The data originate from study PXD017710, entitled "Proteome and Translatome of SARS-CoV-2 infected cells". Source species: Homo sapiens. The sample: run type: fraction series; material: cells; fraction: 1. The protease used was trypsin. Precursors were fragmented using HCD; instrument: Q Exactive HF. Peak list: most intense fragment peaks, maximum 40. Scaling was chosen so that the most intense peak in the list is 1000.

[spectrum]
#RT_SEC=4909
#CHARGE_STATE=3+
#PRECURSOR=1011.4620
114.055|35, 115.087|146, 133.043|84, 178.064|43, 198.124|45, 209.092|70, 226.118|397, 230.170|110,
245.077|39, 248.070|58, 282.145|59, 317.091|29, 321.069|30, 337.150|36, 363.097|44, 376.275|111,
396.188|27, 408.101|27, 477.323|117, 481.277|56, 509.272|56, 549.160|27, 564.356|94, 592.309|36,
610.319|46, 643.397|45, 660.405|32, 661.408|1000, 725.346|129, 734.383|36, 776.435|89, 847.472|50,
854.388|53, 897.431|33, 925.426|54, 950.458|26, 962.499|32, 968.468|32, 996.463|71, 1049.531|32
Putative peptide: [Acetyl]-AEPQPPSGGLTDEAALSC[Carbamidomethyl]C[Carbamidomethyl]SDADPSTK[TMT6plex] [90%]
Mods: acetylation on the N-terminus, carbamidomethylation on C18, carbamidomethylation on C19 and a TMT 6/10/11-plex tag on K27; Elemental formula: C121[13C]4H199N32[15N]O50S2; Monoisotopic mass: 3031.3590 Da; Error: +1.7 ppm; Cleavages seen: 9 of 26; Protein match: Lactoylglutathione lyase (GLO1, Q04760); Position in protein: 2-28; Precursor neutral mass: 3031.364 Da
Marked peaks: {"114.055": "b1", "133.043": "C(cam) immonium", "198.124": "PQ-CO internal", "226.118": "PQ internal", "230.170": "intact tag", "245.077": "DE internal", "248.070": "SC[Carbamidomethyl] internal", "282.145": "PPS internal", "321.069": "C[Carbamidomethyl]C[Carbamidomethyl] internal", "363.097": "C[Carbamidomethyl]SD internal", "376.275": "y1", "396.188": "PPSGG internal", "408.101": "SC[Carbamidomethyl]C[Carbamidomethyl] internal", "477.323": "y2", "509.272": "PPSGGL internal", "564.356": "y3", "643.397": "y4-H2O", "661.408": "y4", "776.435": "y5", "847.472": "y6", "962.499": "y7", "1049.531": "y8"}